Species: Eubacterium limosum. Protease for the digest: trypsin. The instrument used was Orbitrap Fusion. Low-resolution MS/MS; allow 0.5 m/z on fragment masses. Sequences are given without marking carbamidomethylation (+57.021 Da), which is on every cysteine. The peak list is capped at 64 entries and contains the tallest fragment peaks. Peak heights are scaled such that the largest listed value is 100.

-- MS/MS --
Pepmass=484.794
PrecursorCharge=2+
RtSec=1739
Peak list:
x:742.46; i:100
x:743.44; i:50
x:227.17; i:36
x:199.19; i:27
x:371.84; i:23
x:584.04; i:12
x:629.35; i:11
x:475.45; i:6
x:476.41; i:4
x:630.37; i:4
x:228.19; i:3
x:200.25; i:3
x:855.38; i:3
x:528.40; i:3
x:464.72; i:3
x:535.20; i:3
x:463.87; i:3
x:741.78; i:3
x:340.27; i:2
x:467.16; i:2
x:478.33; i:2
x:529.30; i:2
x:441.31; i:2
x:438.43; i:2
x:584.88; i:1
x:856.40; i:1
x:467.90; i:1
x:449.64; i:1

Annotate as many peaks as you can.
y(4)	528.40
y(5) +T	629.35
y(6) +I	742.46
y(6)(2+)	371.84
y(7) +I	855.38
b(2) +II	227.17
b(3) +I	340.27
b(4) +T	441.31
a(2)	199.19
y(5) 13C	630.37
y(6) 13C	743.44
y(7) 13C	856.40

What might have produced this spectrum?
IIITYFAK (prob. 0.99)